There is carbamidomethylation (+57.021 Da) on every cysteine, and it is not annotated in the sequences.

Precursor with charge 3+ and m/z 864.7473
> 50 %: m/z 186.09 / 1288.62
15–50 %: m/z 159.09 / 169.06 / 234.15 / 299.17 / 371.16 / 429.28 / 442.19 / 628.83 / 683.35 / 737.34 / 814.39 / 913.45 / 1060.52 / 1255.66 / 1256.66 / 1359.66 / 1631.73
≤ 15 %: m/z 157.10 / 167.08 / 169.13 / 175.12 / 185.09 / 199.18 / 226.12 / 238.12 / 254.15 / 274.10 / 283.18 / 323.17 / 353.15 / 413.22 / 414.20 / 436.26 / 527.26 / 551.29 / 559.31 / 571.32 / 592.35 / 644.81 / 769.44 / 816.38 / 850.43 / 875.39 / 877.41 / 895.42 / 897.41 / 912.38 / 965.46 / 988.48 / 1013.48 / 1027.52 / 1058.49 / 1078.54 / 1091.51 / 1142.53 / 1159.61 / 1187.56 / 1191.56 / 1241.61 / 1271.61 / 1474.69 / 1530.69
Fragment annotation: {"y4": 429.28, "y5": 592.35, "y7": 850.43, "y8": 965.46, "y9": 1078.54, "y10": 1241.61, "y12": 1530.69, "y13": 1631.73, "y13++": 816.38, "b2": 186.09, "b3": 299.17, "y9-H2O": 1060.52, "b2-NH3": 169.06, "int. DSA": 274.10, "int. PGK": 283.18}
Peptide call: GQLIYDSAITCEYLDEEYPGKK
ID confidence: very likely, 90%
Mods: only the fixed ones
Chemical formula: C115H174N26O40S
Precursor mass error: +3.8 ppm
Protein: Glutathione S-transferase omega (GSTO1, A0A6J2D7R9)
Residues: 80-101
Measured neutral mass: 2591.220 Da

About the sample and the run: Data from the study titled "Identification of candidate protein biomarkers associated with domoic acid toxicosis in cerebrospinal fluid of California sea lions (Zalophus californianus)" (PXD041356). Sample source (organism): Zalophus californianus. Proteins were subjected to digestion with trypsin. Instrument of acquisition: Orbitrap Fusion Lumos.